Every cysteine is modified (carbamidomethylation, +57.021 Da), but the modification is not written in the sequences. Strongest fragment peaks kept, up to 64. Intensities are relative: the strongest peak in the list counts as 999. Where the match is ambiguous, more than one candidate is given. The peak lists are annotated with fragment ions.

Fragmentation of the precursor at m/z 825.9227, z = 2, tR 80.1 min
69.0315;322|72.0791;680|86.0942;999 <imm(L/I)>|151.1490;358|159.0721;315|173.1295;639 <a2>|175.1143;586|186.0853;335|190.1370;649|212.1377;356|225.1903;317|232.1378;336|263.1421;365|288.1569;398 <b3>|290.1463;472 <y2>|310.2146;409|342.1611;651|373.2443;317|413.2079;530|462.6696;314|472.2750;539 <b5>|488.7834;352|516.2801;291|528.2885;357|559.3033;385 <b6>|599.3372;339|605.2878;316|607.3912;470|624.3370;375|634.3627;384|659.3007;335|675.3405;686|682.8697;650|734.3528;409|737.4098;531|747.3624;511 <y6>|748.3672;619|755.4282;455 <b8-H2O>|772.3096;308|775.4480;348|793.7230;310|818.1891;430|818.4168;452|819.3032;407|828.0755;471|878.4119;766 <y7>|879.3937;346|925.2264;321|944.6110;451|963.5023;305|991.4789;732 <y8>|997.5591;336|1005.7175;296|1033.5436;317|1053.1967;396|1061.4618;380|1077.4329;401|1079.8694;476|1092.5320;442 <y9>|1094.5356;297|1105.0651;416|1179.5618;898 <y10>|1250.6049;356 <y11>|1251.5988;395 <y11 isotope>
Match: LSSLASTLMTDLQDR, probability 99%
Modifications: none
Formula: C68H119N19O26S
Monoisotopic mass: 1649.8294 Da
Error: +0.9 ppm
Matched intensity: 28%
Measured neutral mass: 1649.831 Da
Stretches of unproven order: L1-S3, T10-Q13, D14-R15

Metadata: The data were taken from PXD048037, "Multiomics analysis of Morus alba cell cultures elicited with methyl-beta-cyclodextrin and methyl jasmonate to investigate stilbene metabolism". Origin (species): Morus alba. Digestion: trypsin. Fragment spectra were generated by CID and measured on 6550 iFunnel Q-TOF LC/MS.